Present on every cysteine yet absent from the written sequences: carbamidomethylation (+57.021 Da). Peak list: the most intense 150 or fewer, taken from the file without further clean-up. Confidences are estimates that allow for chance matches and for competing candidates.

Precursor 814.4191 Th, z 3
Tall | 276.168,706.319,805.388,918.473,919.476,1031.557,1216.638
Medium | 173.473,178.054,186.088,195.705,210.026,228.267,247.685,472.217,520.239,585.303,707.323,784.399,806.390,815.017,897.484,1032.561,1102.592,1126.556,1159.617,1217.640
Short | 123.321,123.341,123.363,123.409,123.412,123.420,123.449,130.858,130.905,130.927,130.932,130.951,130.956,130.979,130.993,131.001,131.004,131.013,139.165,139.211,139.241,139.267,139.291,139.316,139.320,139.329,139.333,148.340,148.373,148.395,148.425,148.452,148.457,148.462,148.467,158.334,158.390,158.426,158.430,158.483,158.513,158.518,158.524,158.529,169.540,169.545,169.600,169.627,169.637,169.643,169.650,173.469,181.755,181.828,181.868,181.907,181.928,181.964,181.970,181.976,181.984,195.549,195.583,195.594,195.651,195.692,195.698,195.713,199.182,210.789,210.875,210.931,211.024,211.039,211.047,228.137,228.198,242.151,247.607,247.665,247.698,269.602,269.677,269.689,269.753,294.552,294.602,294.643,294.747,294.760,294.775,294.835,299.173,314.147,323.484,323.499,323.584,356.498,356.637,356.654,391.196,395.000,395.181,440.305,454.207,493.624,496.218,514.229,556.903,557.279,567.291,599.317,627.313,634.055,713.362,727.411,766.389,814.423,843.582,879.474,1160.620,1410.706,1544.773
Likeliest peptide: GQQSAIQAIGDGVGGAIIVWEDTR
Confidence: 99%
Mods: none; Formula: C105H169N31O36; Monoisotopic mass: 2440.2347 Da; Precursor mass error: +0.3 ppm; Explained intensity: 48%; Backbone bonds with an ion: 18 of 23; Taxon: Kuenenia stuttgartiensis; Observed mass: 2440.235 Da; Residues the ladder does not order: G1-Q2, S4-A5, G10-G12, T23-R24
Peak annotations:
| m/z | ion |
|---|---|
| 186.088 | b2 |
| 242.151 | int. IQ |
| 276.168 | y2 |
| 299.173 | int. GGAI |
| 314.147 | b3 |
| 391.196 | y3 |
| 454.207 | b5-H2O |
| 472.217 | b5 |
| 520.239 | y4 |
| 567.291 | b6-H2O |
| 585.303 | b6 |
| 706.319 | y5 |
| 707.323 | y5 isotope |
| 713.362 | b7 |
| 766.389 | b8-H2O |
| 784.399 | b8 |
| 805.388 | y6 |
| 806.390 | y6 isotope |
| 814.423 | precursor+++ |
| 879.474 | b9-H2O |
| 897.484 | b9 |
| 918.473 | y7 |
| 919.476 | y7 isotope |
| 1031.557 | y8 |
| 1032.561 | y8 isotope |
| 1102.592 | y9 |
| 1126.556 | b12 |
| 1159.617 | y10 |
| 1160.620 | y10 isotope |
| 1216.638 | y11 |
| 1217.640 | y11 isotope |
| 1410.706 | b16 |
| 1544.773 | y15 |

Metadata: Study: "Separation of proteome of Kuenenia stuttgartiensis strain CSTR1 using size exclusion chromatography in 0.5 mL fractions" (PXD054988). Material from Candidatus Kuenenia stuttgartensis was analysed. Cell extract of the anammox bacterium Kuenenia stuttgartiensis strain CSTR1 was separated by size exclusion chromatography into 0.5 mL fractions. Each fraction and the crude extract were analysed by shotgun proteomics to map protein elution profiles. Experimental condition: run type: fraction series; strain: CSTR1; material: cell extract; extract: size exclusion fraction F18 (0.5 mL); fraction: F18. Digestion protease: trypsin. Instrument: Orbitrap Fusion, HCD.